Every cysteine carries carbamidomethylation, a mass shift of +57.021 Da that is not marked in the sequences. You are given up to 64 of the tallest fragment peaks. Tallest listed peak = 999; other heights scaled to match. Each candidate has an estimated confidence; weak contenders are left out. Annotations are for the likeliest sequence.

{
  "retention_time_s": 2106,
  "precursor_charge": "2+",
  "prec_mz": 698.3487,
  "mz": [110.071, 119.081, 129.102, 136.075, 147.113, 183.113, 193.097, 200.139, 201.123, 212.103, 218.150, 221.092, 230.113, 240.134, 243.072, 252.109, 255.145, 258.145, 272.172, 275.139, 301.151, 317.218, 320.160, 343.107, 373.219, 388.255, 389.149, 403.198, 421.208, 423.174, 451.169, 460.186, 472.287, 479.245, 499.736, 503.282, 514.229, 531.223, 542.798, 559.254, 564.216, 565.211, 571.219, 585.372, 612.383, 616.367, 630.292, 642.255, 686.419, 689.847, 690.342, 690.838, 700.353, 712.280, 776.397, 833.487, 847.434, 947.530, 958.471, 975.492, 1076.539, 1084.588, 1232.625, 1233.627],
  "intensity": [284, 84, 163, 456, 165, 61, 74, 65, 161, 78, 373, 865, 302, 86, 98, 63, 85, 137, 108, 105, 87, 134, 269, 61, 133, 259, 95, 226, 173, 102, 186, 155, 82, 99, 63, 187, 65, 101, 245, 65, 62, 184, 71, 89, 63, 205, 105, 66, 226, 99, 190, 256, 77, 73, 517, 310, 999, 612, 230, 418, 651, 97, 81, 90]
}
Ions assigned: y_1 +K at 147.113, y_2 +A at 218.150, y_3 +V at 317.218, y_4 +A at 388.255, y_5 +D at 503.282, y_6 +L at 616.367, y_7 +C at 776.397, y_8 +A at 847.434, y_9 +Q at 975.492, y_10 +T at 1076.539, y_12 +GV at 1232.625, b_2 +YG at 221.092, b_3 +V at 320.160, b_4 +T at 421.208, y_1-H2O at 129.102, y_2-H2O at 200.139, y_2-NH3 at 201.123, y_9-NH3 at 958.471, y_9-H2O^2 at 479.245, b_4-H2O at 403.198, a_2 at 193.097, internal TQ-H2O at 212.103, internal TQ at 230.113, internal GVT-H2O at 240.134, internal GVT at 258.145, internal TQA at 301.151, internal CLD at 389.149, internal ACLD at 460.186, immonium Y at 136.075, y_12 isotope at 1233.627
Peptide: YGVTQACLDAVAK, 99%
Elemental formula: C60H98N16O20S
Calculated mass: 1394.6864 Da
Precursor error: -2.5 ppm
Bonds covered: 12 of 12
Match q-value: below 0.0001
Observed mass: 1394.683 Da
Stretches of unproven order: none

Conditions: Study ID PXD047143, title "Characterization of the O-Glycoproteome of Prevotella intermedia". Organism of origin: Prevotella intermedia ATCC 25611 = DSM 20706. Sample details: strain: ATCC 25611. The protease here was trypsin. Mass spectrometer used: Orbitrap Fusion Lumos.